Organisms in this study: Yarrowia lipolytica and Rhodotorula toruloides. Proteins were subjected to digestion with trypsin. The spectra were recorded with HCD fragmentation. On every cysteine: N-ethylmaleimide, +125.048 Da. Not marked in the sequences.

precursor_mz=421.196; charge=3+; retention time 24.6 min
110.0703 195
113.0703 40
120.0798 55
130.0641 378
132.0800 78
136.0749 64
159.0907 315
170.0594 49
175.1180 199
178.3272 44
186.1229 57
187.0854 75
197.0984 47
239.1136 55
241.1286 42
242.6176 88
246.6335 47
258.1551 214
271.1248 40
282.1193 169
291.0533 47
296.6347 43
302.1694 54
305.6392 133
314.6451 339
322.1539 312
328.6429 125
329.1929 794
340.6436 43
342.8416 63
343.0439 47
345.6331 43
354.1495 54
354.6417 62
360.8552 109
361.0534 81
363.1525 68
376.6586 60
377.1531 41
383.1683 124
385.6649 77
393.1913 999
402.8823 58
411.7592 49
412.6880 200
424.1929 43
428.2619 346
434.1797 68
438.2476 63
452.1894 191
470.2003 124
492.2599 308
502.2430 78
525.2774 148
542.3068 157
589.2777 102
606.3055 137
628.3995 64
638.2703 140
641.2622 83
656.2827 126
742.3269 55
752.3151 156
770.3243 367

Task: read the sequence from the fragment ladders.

Precursor m/z = 421.196, charge = 3+, neutral mass = 1260.566 Da.

y series | from C-terminus | start H2O + H+ (19.018):
y1 175.1180: +156.1002 = R
y2 322.1539: +147.0359 = M(+15.99)
y3 393.1913: +71.0374 = A
y4 492.2599: +99.0686 = V
y5 606.3055: +114.0456 = N
From the last y ion up to MH+: 655.27 = a gap of unknown composition

b ladder, starting at 1.007 for a proton, read from the N-terminus:
b? 282.1193: +281.1120 = a gap of unknown composition
b? 383.1683: +101.0490 = T
b? 470.2003: +87.0320 = S
b? 656.2827: +186.0824 = W
b? 770.3243: +114.0416 = N

These steps get as far as <281.1120>TSWNVAM[Oxidation]R, leaving the gaps open.

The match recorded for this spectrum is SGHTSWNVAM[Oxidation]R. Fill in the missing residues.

SGH accounts for the 281.1120 gap (calc. 281.112).
Whole peptide: calculated 1260.567 Da, measured 1260.566.

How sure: near certain
Peak annotations:
y(3)	393.19
y(3)-CH4SO	329.19
b(7)	770.32
y(4)-CH4SO	428.26
immonium W	159.09
y(2)	322.15
y(4)	492.26
y(2)-CH4SO	258.16
y(1)	175.12
immonium H	110.07
b(5)-H2O	452.19
b(3)	282.12
y(5)-CH4SO	542.31
b(7)-H2O	752.32
b(6)-H2O	638.27
y(5)	606.31
b(6)	656.28
b(6)++	328.64
b(5)	470.20
b(4)	383.17
y(5)-NH3	589.28
b(7)++	385.66
b(7)-H2O++	376.66
int HT	239.11
a(7)	742.33
y(4)++	246.63
y(3)++	197.10
b(7)-NH3++	377.15